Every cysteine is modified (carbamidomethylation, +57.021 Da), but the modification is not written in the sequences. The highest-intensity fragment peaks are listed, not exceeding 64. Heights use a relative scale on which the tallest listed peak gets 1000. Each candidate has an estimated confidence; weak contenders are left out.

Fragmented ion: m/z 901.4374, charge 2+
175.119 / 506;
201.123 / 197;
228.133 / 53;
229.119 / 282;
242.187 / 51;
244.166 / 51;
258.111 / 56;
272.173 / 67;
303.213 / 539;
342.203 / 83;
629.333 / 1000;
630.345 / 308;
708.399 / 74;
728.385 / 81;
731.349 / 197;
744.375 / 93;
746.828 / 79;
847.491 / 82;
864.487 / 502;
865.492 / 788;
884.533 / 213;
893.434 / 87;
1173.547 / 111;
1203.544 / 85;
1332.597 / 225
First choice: DLIKEECGIDPNDKR
Est. probability: 0.99
Molecular formula: C74H124N22O28S
Calculated mass: 1800.8676 Da
Precursor error: -4.1 ppm
Explained intensity: 56%
Bond coverage: 9 of 14
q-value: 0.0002
Observed mass: 1800.860 Da
Explained peaks: y1 = 175.119; a2 = 201.123; b2 = 229.119; int(IK) = 242.187; y2 = 303.213; b3 = 342.203; y5 = 629.333; b6 = 728.385; y6 = 744.375; b10 = 1173.547; y10 = 1203.544; y11 = 1332.597

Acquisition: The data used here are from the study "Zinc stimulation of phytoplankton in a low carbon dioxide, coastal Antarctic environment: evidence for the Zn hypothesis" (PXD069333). Shipboard incubation experiments with natural coastal Antarctic phytoplankton communities tested whether zinc, iron and vitamin B12 limit growth. Seawater was amended with iron, zinc, B12, combinations, or the iron chelator desferrioxamine B, and the biomass was analysed by metaproteomics to detect zinc and iron stress proteins. Sample conditions: organism: marine phytoplankton community (marine metagenome); material: seawater particulate biomass on GFF filter; setting: coastal Antarctic surface ocean, shipboard incubation. Peptides were produced with trypsin as the protease. Recorded on Orbitrap Fusion.